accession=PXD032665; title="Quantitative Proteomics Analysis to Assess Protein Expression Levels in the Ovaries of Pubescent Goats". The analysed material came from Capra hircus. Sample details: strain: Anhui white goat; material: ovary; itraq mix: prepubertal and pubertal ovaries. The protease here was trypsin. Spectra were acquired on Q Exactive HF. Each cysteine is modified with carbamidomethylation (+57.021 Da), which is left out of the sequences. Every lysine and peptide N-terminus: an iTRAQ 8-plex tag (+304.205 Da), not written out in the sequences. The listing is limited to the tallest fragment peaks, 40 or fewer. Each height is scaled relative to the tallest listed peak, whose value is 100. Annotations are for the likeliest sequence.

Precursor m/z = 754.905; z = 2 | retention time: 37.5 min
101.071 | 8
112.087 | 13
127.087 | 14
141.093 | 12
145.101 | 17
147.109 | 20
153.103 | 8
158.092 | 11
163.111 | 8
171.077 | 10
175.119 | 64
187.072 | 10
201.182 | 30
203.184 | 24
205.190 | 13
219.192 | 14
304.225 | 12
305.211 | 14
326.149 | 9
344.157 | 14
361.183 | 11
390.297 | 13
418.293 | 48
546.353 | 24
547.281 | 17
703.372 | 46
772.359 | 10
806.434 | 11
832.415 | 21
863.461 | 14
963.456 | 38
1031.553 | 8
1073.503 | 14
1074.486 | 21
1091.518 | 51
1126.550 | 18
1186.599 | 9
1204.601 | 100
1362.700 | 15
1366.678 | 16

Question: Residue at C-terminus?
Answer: R, arginine.

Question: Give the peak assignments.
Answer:
175.119: y1+
361.183: y3+
547.281: y5+
703.372: y7+
832.415: y8+
963.456: y9+
1091.518: y10+
418.293: b1+
546.353: b2+
806.434: b4+
863.461: b5+
158.092: y1-NH3+
344.157: y3-NH3+
1073.503: y10-H2O+
1074.486: y10-NH3+
1031.553: b7-H2O+
390.297: a1+
187.072: int EG
101.071: imm(Q)
112.087: imm(R-NH3)
305.211: whole tag

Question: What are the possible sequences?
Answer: LQMEGVSVGER, 99%